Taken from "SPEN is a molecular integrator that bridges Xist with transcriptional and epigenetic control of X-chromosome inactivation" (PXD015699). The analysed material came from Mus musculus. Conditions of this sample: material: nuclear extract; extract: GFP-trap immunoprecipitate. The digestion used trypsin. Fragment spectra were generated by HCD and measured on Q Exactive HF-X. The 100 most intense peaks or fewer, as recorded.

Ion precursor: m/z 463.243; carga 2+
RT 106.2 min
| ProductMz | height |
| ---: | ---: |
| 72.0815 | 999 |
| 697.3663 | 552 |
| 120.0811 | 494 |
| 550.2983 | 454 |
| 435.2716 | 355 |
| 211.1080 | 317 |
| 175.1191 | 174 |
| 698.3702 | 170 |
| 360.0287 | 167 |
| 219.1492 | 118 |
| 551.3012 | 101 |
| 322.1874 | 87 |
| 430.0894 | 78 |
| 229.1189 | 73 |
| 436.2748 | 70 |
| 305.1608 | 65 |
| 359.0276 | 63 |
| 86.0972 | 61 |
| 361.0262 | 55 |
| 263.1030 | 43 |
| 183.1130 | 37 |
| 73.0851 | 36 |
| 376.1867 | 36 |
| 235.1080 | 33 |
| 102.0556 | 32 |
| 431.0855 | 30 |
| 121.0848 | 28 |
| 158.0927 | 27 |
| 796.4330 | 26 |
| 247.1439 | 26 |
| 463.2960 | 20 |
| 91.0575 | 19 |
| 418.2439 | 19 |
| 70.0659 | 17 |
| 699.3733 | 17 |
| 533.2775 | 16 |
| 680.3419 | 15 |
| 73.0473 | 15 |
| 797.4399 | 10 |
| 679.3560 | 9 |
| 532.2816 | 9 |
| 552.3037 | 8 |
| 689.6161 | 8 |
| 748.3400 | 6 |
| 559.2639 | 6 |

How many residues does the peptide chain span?
7 residues.

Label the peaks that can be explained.
m/z 72.0815: imm(V)
m/z 73.0851: imm(V) iso1
m/z 86.0972: imm(L/I)
m/z 102.0556: a1
m/z 120.0811: imm(F)
m/z 121.0848: imm(F) iso1
m/z 158.0927: y1-17
m/z 175.1191: y1
m/z 211.1080: b2-18
m/z 219.1492: int. VF-28
m/z 229.1189: b2
m/z 235.1080: int. FD-28
m/z 247.1439: int. VF
m/z 263.1030: int. FD
m/z 305.1608: y2-17
m/z 322.1874: y2
m/z 376.1867: b3
m/z 418.2439: y3-17
m/z 435.2716: y3
m/z 436.2748: y3 iso1
m/z 533.2775: y4-17
m/z 550.2983: y4
m/z 551.3012: y4 iso1
m/z 552.3037: y4 iso2
m/z 679.3560: y5-18
m/z 680.3419: y5-17
m/z 697.3663: y5
m/z 698.3702: y5 iso1
m/z 699.3733: y5 iso2
m/z 796.4330: y6
m/z 797.4399: y6 iso1

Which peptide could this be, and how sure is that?
[Acetyl]-SVFDLFR (0.99)

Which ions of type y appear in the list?
y1, y2, y3, y4, y5 and y6.